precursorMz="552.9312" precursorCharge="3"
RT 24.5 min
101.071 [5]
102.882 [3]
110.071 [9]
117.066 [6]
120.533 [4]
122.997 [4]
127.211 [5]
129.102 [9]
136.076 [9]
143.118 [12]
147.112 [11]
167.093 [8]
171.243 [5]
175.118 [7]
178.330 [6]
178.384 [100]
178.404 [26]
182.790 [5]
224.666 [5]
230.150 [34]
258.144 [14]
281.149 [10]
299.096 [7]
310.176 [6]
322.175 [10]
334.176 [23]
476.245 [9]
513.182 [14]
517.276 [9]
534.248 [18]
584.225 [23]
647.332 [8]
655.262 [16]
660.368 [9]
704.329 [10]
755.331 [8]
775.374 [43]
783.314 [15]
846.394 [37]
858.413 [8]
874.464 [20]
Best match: (cam)-HGTC(cam)AAQVDALNSQK
Match probability: 60%
Other possibilities: H(cam)GTC(cam)AAQVDALNSQK (15%)
Same sequence; the site is what is uncertain.
Precursor neutral mass: 1655.772 Da
Peak identities (top candidate): 101.071 = immonium Q, 110.071 = immonium H, 129.102 = y1-H2O, 147.112 = y1, 167.093 = a1, 258.144 = y2-NH3, 322.175 = y6-NH3²⁺, 476.245 = y4, 513.182 = b4, 584.225 = b5, 655.262 = b6, 660.368 = y6, 783.314 = b7, 874.464 = y8

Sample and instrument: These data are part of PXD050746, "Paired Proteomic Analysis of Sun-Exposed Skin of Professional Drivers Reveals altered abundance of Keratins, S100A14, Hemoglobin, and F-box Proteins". Sample from Homo sapiens. Sample conditions: material: facial skin (microdermabrasion sample). Digestion protease: trypsin. MS2 spectra: HCD, acquired on Orbitrap Fusion Lumos.